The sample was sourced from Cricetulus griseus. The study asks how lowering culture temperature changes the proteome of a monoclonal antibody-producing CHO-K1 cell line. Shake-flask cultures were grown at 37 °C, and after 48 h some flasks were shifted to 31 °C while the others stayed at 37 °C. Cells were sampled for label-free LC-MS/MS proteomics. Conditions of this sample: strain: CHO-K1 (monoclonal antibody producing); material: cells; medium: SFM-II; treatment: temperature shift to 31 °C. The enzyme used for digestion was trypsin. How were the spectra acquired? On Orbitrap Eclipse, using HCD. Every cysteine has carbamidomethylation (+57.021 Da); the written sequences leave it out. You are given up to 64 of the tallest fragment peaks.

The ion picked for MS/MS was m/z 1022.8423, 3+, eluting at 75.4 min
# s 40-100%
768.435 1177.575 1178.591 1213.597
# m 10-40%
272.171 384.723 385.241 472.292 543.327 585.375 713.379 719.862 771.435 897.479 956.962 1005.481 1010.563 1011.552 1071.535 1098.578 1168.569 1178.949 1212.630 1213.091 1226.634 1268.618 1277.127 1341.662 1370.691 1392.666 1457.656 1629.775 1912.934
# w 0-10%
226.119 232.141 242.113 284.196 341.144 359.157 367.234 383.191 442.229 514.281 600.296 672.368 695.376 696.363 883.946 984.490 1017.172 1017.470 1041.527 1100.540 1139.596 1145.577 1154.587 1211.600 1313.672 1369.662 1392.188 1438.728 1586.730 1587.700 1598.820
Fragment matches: y2 at 232.141; y5 at 543.327; y5 2+ at 272.171; y7 at 768.435; y7 2+ at 384.723; y8 at 897.479; y9 at 1010.563; y10 at 1139.596; y11 at 1226.634; y12 at 1313.672; y13 at 1370.691; y19 at 1912.934; y19 2+ at 956.962; y21 2+ at 1071.535; y23 2+ at 1177.575; y24 2+ at 1213.091; y25 2+ at 1277.127; y26 2+ at 1341.662; y27 2+ at 1392.188; b3 at 284.196; b4 at 385.241; b5 at 514.281; b7 at 713.379; b11 at 1154.587; y23-H2O 2+ at 1168.569; y25-NH3 2+ at 1268.618; b4-H2O at 367.234; b7-H2O at 695.376; b7-NH3 at 696.363; precursor-NH3 3+ at 1017.172; internal-PQ at 226.119; internal-TEQ-H2O at 341.144; internal-TEQ at 359.157; internal-PDTK at 442.229; y24 2+ isotope at 1213.597
Peptide call: LGLTEQAPDTKPGASTEGSSELEPQPLTGR
Est. probability: 0.99
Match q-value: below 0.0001; Observed mass: 3065.505 Da; Order not shown by the fragments: L1-L3, P8-D9, T10-K11, P12-E17, P24-Q25, P26-T28, G29-R30
Further peaks fit a co-eluting peptide: STAATDVNGLKPSGSENPENGGNVADLPLSR, 3+, precursor 1023.17. Ions: y5 at 585.375; y7 at 771.435; y12 at 1212.630; y14 at 1438.728; b17 at 1629.775